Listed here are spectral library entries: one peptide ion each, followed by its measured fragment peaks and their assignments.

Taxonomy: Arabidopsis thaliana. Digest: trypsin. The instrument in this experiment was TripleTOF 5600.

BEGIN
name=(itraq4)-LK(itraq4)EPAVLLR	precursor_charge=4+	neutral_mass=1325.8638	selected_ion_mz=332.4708
m/z           Intensität    Zuordnung
-----------------------------------------
100.085       0.031
130.093       0.033
145.098       0.033
145.107       0.092         cleaved tag
156.108       0.053
158.084       0.057
175.115       0.215         y1
185.157       0.038
199.175       0.054
201.141       0.045
228.181       0.047
230.190       0.032
250.676       0.030         y4^2+
253.163       0.031
254.141       0.027
258.191       0.041         b1
265.697       0.103         b2^2+
271.175       0.109         y2-NH3
273.210       0.033
276.506       0.033
288.198       0.486         y2
291.212       0.028
301.196       0.200
301.215       0.038
329.217       0.031
329.718       0.065
330.217       0.437         b3^2+
330.235       0.073
330.251       0.028
347.225       0.027
356.756       0.027
366.238       0.044
377.745       0.028
378.248       0.035
378.743       0.285         b4^2+
384.255       0.040         y3-NH3
386.282       0.041
399.764       0.031
401.286       1.000         y3
402.242       0.044         internal-K(itraq4)E
402.282       0.053
402.301       0.052
413.261       0.038
413.764       0.080
413.785       0.028
414.262       0.758         b5^2+
430.243       0.026
463.797       0.232         b6^2+
481.299       0.067
487.333       0.028
500.351       0.417         y4
500.379       0.053
502.387       0.064         a2
515.345       0.028
571.391       0.051         y5
612.370       0.055
612.393       0.036
629.432       0.049
631.430       0.233         a3
642.376       0.034
659.447       0.035
660.438       0.036
799.524       0.181
827.532       0.055
END
Conf.: 99%

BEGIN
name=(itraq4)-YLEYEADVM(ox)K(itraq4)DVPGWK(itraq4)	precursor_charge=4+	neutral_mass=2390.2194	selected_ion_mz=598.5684
m/z           Intensität    Zuordnung
-----------------------------------------
110.066       0.326
120.076       0.238
136.070       0.558
145.103       0.830
280.182       0.191         a1
283.103       0.190
291.210       0.837         y1
291.237       0.238
308.171       0.333         b1
316.184       0.469         y4^2+
361.171       0.156
378.241       0.238
388.256       0.253
421.242       0.156
457.230       0.251
459.268       0.156
471.264       0.168
477.288       0.619         y2
499.290       0.277
515.253       0.204
516.263       0.329
534.321       0.564         y3
535.266       0.191         internal-M(ox)K(itraq4)D
550.298       0.965         b3
570.342       0.190
589.290       0.239
590.301       0.286
594.310       0.231         parent-NH3^4+
631.342       0.238
631.366       1.000         y4
631.388       0.469
640.385       0.348
713.369       0.619         b4
775.930       0.252
818.446       0.264
820.378       0.190
820.440       0.216
831.397       0.265         b11^2+
831.912       0.253
842.370       0.204
842.421       0.733         b5
845.420       0.112
880.948       0.476         b12^2+
955.473       0.286
1025.533      0.191
1026.485      0.204
1027.512      0.190
1028.499      0.428
1048.526      0.190
1102.657      0.190
1120.570      0.108
1127.554      0.095         b8
1127.624      0.109
1165.593      0.095
1177.546      0.096
1256.616      0.238
1290.636      0.095
1524.694      0.347
1687.796      0.281
1793.043      0.586
END
Conf.: 99%

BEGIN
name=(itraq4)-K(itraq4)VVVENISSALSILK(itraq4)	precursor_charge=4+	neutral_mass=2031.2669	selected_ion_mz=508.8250
m/z           Intensität    Zuordnung
-----------------------------------------
145.103       0.128
173.122       0.132
246.184       0.081
258.197       0.066
258.691       0.105         b2^2+
291.213       0.783         y1
341.176       0.057
357.758       0.133         b4^2+
402.293       0.092
403.293       0.103
404.294       1.000         y2
404.315       0.222
417.305       0.070         b1
417.315       0.071
422.275       0.135         b5^2+
476.970       0.058
488.368       0.086
488.382       0.120         a2
499.970       0.091
515.394       0.066
516.380       0.172         b2
517.381       0.265         y3
517.403       0.091
537.655       0.091
543.664       0.078
579.355       0.081         b8^2+
581.366       0.078
587.431       0.087
587.458       0.079         a3
587.469       0.064
602.413       0.072
604.416       0.790         y4
604.462       0.070
613.364       0.075
613.866       0.297         b9-H2O^2+
614.402       0.073
615.433       0.139
615.438       0.182         b3
615.450       0.135
622.880       0.063         b9^2+
649.368       0.062
658.428       0.062
714.487       0.057
714.512       0.180         b4
714.938       0.106         b11^2+
717.498       0.084         y5
749.464       0.125
841.556       0.068
843.546       0.120         b5
843.588       0.062
955.596       0.143
957.571       0.107
957.594       0.520         b6
957.604       0.194
957.645       0.070
1070.685      0.249         b7
1139.688      0.161         b8-H2O
1208.721      0.197
1295.767      0.093
1297.778      0.342         b10-H2O
1315.780      0.158         b10
1497.866      0.146         b12-H2O
1515.908      0.120         b12
2031.296      0.226
END
Conf.: 99%